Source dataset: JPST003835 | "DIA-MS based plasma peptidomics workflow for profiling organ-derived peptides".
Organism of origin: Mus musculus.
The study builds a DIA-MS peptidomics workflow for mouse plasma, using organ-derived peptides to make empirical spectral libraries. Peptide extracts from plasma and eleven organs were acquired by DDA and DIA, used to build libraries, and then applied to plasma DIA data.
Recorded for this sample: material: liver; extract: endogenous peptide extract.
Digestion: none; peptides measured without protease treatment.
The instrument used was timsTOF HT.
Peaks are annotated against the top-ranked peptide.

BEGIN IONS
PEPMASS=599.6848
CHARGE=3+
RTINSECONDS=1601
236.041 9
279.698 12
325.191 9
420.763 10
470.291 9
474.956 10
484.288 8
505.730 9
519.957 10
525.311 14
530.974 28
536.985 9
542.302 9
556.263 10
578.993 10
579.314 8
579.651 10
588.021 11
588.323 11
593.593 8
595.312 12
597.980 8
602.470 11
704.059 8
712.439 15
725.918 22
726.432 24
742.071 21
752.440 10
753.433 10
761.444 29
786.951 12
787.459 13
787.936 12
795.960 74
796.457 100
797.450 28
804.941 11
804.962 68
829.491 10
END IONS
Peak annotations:
* 829.49 = y8
* 712.44 = b7
* 725.92 = b13²⁺
* 761.44 = b14²⁺ +A
* 804.96 = b15²⁺ +S
* 542.30 = y6-H2O
* 752.44 = b14-H2O²⁺
* 795.96 = b15-H2O²⁺
* 796.46 = b15-NH3²⁺
Rank 1: QLKTLAGQQIRNVASLG
Certainty: 0.90
Mods: none
Mass error: +3.2 ppm
Backbone bonds with an ion: 5 of 16
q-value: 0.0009
Precursor neutral mass: 1796.033 Da
Stretches of unproven order: Q1-G7, I10-V13, L16-G17